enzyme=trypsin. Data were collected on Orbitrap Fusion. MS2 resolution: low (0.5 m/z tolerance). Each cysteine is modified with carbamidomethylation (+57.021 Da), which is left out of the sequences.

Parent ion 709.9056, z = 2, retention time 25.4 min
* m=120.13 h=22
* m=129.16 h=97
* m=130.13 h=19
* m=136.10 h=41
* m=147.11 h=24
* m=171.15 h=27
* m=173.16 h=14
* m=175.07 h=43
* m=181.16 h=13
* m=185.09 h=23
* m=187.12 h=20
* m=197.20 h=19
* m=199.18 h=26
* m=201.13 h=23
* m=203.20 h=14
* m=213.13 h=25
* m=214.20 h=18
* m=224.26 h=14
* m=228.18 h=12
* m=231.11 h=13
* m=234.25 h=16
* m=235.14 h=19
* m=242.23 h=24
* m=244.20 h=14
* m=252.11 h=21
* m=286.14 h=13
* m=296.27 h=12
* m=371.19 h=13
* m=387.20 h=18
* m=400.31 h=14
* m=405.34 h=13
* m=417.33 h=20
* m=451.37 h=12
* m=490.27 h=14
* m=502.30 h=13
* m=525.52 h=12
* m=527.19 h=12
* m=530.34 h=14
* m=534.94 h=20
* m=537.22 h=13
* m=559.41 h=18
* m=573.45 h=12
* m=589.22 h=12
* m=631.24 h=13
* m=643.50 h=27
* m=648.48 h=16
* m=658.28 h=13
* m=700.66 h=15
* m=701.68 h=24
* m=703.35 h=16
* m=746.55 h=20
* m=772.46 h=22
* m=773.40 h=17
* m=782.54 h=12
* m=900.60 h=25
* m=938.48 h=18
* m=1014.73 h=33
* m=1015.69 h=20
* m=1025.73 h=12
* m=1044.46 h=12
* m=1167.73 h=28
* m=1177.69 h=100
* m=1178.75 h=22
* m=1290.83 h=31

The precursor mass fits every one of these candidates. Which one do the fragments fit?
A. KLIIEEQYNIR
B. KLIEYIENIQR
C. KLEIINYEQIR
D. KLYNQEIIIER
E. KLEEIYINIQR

D. The b and y ion matches total 5 for A, 9 for B, 7 for C, 13 for D and 9 for E.

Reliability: 99%
Fragment annotation:
mz,ion
175.07,y1+
417.33,y3+
530.34,y4+
643.50,y5+
772.46,y6+
900.60,y7+
1014.73,y8+
1177.69,y9+
1290.83,y10+
242.23,b2+
405.34,b3+
400.31,y3-NH3+
224.26,b2-H2O+
502.30,b4-NH3+
136.10,Imm-Y
1015.69,y8+ iso1
1178.75,y9+ iso1